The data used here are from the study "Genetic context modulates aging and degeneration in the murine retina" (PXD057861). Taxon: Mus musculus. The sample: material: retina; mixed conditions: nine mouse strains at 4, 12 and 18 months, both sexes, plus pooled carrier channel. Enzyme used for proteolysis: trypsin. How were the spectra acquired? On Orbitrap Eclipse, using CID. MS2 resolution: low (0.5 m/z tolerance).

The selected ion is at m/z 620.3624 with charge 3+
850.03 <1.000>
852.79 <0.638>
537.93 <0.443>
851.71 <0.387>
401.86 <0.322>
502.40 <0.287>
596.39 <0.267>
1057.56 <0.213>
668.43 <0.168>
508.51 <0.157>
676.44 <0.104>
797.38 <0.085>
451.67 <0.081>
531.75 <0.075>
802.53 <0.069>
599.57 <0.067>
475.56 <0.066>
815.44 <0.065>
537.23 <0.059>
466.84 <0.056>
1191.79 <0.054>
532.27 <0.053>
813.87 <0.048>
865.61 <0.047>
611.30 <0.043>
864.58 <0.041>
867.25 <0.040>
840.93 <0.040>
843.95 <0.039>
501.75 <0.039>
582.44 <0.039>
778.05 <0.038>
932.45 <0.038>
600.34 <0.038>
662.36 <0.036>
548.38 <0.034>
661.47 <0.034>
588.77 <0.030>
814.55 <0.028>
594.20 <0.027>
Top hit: [+304.2071]-RLIDFLEC[+57.0215]GK[+304.2071], 99%
Mods: a TMTpro tag on the N-terminus, carbamidomethylation on C8 and a TMTpro tag on K10 | Calculated monoisotopic mass: 1858.0632 Da | Intensity explained: 29% | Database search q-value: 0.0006 | Species: Mus musculus | Specificity: one end was not made by the enzyme | Residues the ladder does not order: R1-D4
Matched peaks:
850.03 <1.000> [unassigned]
852.79 <0.638> [unassigned]
537.93 <0.443> [unassigned]
851.71 <0.387> [unassigned]
401.86 <0.322> [b4 2+]
502.40 <0.287> [unassigned]
596.39 <0.267> [b7 2+]
1057.56 <0.213> [y6]
668.43 <0.168> [y3]
508.51 <0.157> [y2]
676.44 <0.104> [b8 2+]
797.38 <0.085> [y4]
451.67 <0.081> [y1]
531.75 <0.075> [unassigned]
802.53 <0.069> [b4]
599.57 <0.067> [unassigned]
475.56 <0.066> [b5 2+]
815.44 <0.065> [unassigned]
537.23 <0.059> [unassigned]
466.84 <0.056> [unassigned]
1191.79 <0.054> [b7]
532.27 <0.053> [unassigned]
813.87 <0.048> [unassigned]
865.61 <0.047> [unassigned]
611.30 <0.043> [unassigned]
864.58 <0.041> [unassigned]
867.25 <0.040> [unassigned]
840.93 <0.040> [unassigned]
843.95 <0.039> [unassigned]
501.75 <0.039> [unassigned]
582.44 <0.039> [unassigned]
778.05 <0.038> [unassigned]
932.45 <0.038> [unassigned]
600.34 <0.038> [unassigned]
662.36 <0.036> [unassigned]
548.38 <0.034> [unassigned]
661.47 <0.034> [unassigned]
588.77 <0.030> [unassigned]
814.55 <0.028> [unassigned]
594.20 <0.027> [unassigned]